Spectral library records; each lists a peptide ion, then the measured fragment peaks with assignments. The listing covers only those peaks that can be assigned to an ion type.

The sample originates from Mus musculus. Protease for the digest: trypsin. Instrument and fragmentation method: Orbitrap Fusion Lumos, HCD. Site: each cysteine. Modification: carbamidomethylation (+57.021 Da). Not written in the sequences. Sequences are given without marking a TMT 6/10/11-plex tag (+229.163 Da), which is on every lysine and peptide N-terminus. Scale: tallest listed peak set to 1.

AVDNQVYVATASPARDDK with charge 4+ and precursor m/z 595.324
136.08:0.40 (imm Y)
230.08:0.07 (int(DN))
230.17:0.15 (whole tag)
235.14:0.18 (int(VY-CO))
263.14:0.07 (int(VY))
301.21:0.18 (b(1))
376.28:0.20 (y(1))
400.28:0.38 (b(2))
457.25:0.06 (y(6)-NH3^2+)
465.76:0.06 (y(6)^2+)
491.30:0.07 (y(2))
509.28:0.09 (y(7)^2+)
515.30:0.47 (b(3))
544.80:0.14 (y(8)^2+)
606.33:0.05 (y(3))
629.35:0.30 (b(4))
630.84:0.51 (y(10)^2+)
631.34:0.52 (y(10)^2+ 13C)
680.38:0.31 (y(11)^2+)
680.88:0.37 (y(11)^2+ 13C)
729.41:0.17 (a(5))
757.40:1.00 (b(5))
761.91:0.44 (y(12)^2+)
762.41:0.61 (y(12)^2+ 13C)
811.45:0.07 (y(13)^2+)
856.47:0.33 (b(6))
913.49:0.11 (y(6)-NH3)
1019.54:0.10 (b(7))
Est. probability: 99%